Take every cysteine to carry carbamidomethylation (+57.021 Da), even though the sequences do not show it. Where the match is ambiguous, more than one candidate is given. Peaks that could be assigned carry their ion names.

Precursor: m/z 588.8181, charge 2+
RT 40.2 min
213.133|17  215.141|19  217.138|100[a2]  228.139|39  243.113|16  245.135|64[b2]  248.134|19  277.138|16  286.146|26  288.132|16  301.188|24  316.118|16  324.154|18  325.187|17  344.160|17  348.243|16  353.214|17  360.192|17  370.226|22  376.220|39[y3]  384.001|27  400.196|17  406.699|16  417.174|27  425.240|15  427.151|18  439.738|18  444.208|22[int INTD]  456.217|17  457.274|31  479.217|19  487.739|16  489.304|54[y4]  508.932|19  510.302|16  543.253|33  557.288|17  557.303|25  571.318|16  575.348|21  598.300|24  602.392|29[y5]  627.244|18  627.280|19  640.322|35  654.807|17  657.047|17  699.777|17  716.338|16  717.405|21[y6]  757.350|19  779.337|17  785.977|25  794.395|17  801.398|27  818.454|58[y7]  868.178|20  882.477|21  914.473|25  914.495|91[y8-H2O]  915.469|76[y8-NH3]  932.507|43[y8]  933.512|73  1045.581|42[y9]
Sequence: MINTDLLTQK [high, 99%]
Formula: C50H89N13O17S; Calculated monoisotopic mass: 1175.6220 Da; Intensity explained: 37%; Cleavages seen: 7 of 9

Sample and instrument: The sample: extract: PBS wash with protease inhibitors. Digestion enzyme: trypsin. Measured on timsTOF Pro.